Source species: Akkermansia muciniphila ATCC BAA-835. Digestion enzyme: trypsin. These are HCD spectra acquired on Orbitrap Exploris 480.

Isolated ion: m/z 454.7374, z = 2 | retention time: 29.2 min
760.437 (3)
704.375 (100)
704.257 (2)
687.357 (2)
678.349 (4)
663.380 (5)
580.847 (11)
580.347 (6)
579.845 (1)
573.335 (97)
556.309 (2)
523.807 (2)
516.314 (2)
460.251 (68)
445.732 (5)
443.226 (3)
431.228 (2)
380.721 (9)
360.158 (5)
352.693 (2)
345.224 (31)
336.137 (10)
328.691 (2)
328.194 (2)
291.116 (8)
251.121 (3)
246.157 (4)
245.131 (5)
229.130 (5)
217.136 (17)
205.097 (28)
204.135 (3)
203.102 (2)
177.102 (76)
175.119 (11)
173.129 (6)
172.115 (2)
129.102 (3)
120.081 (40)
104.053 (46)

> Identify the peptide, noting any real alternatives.
#1 GFMLDVAR (0.99)

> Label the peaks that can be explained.
y1 175.119
y2 246.157
y3 345.224
y4 460.251
y5 573.335
y6 704.375
y6²⁺ 352.693
b2 205.097
b3 336.137
y2-NH3 229.130
y4-NH3 443.226
y5-NH3 556.309
a2 177.102
prec-H2O²⁺ 445.732
internal ML-CO 217.136
internal ML 245.131
internal MLD 360.158
M immonium 104.053
F immonium 120.081

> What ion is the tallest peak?
The peak at m/z 704.375 is y6: the last 6 residues (MLDVAR), charge 1+.

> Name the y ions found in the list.
y1, y2, y3, y4, y5 and y6.